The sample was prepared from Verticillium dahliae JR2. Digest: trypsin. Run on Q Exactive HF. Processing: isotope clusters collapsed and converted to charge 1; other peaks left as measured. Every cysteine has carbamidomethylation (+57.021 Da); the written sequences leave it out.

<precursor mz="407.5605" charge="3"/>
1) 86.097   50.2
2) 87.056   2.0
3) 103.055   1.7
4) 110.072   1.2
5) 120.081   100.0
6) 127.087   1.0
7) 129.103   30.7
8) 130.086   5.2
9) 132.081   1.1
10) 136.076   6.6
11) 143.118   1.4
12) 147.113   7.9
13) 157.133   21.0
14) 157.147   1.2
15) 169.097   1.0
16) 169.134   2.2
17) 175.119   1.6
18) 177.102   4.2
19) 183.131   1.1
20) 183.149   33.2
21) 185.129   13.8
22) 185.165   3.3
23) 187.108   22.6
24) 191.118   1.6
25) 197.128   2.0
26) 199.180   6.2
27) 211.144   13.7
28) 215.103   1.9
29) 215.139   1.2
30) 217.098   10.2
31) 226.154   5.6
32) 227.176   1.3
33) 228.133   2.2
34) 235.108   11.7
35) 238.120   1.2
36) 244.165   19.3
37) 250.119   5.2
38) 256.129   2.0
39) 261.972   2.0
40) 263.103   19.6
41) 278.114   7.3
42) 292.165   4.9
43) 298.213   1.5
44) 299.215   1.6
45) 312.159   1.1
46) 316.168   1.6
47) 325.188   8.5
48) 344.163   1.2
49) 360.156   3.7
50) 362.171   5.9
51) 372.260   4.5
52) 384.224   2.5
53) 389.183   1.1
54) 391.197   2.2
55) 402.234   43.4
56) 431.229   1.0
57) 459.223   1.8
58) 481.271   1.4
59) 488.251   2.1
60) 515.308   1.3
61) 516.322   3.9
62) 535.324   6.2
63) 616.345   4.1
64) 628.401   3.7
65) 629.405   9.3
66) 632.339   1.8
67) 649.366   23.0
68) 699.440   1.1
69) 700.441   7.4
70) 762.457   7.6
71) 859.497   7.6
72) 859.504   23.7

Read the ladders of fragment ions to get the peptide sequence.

Precursor m/z = 407.5605, charge = 3+, neutral mass = 1219.660 Da.

y-ion series, C-terminus onward, starting at 19.018 (water plus a proton):
y1 147.113: +128.095 = K
y2 244.165: +97.052 = P
y3 372.260: +128.095 = K
y4 535.324: +163.064 = Y
y5 649.366: +114.042 = N
y6 762.457: +113.091 = L/I
y7 859.504: +97.047 = P
What is left from the last y ion to MH+: 361.16 = a stretch that the mass alone does not identify

For the b series, read from the N-terminus and start from a proton (1.007):
b2 263.103: +262.096 = perhaps D + F, or M + M (order unknown)
b3 362.171: +99.068 = V
b4 459.223: +97.052 = P

So far the sequence reads [262.096 Da]VPLNYKPK, with masses in place of the unread parts. L stands for leucine or isoleucine, which have the same mass.

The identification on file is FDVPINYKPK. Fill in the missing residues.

FD accounts for the 262.096 gap (calc. 262.095).
Calculated mass 1219.660 Da; observed 1219.660 Da.

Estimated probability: 99%
What each peak is:
ion	m/z
immonium L/I	86.097
immonium N	87.056
immonium F	120.081
y1-H2O	129.103
y1-NH3	130.086
immonium Y	136.076
y1	147.113
int. VP-CO	169.134
int. PI-CO	183.149
int. DV-CO	187.108
int. VP	197.128
int. PI	211.144
int. DV	215.103
y2-H2O	226.154
int. IN	228.133
a2	235.108
y2	244.165
int. NY-CO	250.119
b2	263.103
int. NY	278.114
int. YK	292.165
y5++	325.188
b3-H2O	344.163
b3	362.171
y3	372.260
int. INY	391.197
a4	431.229
b4	459.223
int. PINY	488.251
y4	535.324
int. PINYK	616.345
y5-NH3	632.339
y5	649.366
y6	762.457
y7	859.504